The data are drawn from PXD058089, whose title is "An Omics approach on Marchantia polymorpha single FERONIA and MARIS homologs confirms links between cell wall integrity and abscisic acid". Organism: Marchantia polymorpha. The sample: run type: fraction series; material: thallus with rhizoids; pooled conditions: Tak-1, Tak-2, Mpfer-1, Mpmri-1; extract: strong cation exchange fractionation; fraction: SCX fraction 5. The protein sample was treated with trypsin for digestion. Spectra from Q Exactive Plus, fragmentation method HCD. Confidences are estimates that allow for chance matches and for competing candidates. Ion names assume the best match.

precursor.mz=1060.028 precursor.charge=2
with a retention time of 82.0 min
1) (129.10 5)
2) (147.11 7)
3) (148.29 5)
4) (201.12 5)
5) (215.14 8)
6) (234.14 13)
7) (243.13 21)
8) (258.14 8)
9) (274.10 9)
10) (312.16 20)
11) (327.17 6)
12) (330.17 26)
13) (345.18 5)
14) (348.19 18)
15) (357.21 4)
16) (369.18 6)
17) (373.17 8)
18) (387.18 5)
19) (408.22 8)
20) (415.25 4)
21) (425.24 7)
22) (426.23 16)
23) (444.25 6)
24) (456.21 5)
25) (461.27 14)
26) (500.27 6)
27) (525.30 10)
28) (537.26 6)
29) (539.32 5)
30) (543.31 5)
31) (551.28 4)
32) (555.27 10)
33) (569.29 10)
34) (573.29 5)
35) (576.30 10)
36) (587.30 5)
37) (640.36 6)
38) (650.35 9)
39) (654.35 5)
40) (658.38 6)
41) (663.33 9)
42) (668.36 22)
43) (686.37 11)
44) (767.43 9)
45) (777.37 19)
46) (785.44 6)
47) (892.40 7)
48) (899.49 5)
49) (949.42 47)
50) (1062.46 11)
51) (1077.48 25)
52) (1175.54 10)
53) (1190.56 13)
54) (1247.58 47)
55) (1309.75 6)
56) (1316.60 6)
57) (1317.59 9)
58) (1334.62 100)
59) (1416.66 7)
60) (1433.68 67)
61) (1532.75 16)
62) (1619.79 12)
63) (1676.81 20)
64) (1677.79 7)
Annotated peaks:
  147.11 y1
  234.14 y2
  348.19 y3
  461.27 y4
  576.30 y5
  663.33 y6
  777.37 y7
  892.40 y8
  949.42 y9
  1077.48 y10
  1190.56 y11
  1247.58 y12
  1334.62 y13
  1433.68 y14
  1532.75 y15
  1619.79 y16
  1676.81 y17
  243.13 b2
  330.17 b3
  500.27 b5
  587.30 b6
  686.37 b7
  785.44 b8
  129.10 y1-H2O
  444.25 y4-NH3
  1316.60 y13-H2O
  1317.59 y13-NH3
  1416.66 y14-NH3
  312.16 b3-H2O
  425.24 b4-H2O
  569.29 b6-H2O
  668.36 b7-H2O
  767.43 b8-H2O
  215.14 a2
  658.38 a7
  201.12 int. SL
  258.14 int. SLG
  345.18 int. SLGS
  357.21 int. LGSV
  387.18 int. ESLG
Shortlist:
1. LESLGSVVSGLQGDNSDLNSK [0.99]
Modified residues: none
Formula: C87H147N25O36
Calculated monoisotopic mass: 2118.0441 Da
Matched intensity: 79%
Bond coverage: 19 of 20
Order not shown by the fragments: L1-E2